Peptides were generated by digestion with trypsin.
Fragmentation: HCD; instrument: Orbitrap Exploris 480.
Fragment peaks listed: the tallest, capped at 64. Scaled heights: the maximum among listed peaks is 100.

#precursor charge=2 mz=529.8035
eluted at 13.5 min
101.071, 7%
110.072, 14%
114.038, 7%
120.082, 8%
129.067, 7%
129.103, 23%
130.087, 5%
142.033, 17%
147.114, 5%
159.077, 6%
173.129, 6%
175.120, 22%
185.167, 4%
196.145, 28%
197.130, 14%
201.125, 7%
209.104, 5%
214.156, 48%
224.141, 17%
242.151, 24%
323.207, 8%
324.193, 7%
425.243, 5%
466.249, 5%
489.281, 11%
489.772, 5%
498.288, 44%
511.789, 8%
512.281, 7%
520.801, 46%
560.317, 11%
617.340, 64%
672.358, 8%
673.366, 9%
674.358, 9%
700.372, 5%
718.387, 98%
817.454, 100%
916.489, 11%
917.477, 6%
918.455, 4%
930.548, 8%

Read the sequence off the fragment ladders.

The precursor at m/z 529.8035 with charge 2+ has a neutral mass of 1057.592 Da.

y series | from C-terminus | start H2O + H+ (19.018):
y1 175.120: +156.102 = R
y 489.281: +314.161 = perhaps K + W (order unknown)
y 560.317: +71.036 = A
y 617.340: +57.023 = G
y 718.387: +101.047 = T
y 817.454: +99.067 = V
y 930.548: +113.094 = L/I
MH+ exceeds the last y ion by 128.05, corresponding to Q

So far the sequence reads QLVTGA{314.161}R, with masses in place of the unread parts. Each L may be isoleucine.

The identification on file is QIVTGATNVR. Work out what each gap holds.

314.161 Da is TNV, whose residues add up to 314.159.
Whole peptide: calculated 1057.588 Da, measured 1057.592.

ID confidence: firm
Fragment ions: {"175.120": "y1", "489.281": "y4", "560.317": "y5", "617.340": "y6", "718.387": "y7", "817.454": "y8", "930.548": "y9", "242.151": "b2", "700.372": "y7-H2O", "224.141": "b2-H2O", "323.207": "b3-H2O", "324.193": "b3-NH3", "425.243": "b4-NH3", "101.071": "a1", "214.156": "a2", "520.801": "precursor-H2O(2+)", "129.067": "int(GA)", "159.077": "int(TG)", "173.129": "int(VT-CO)", "201.125": "int(VT)"}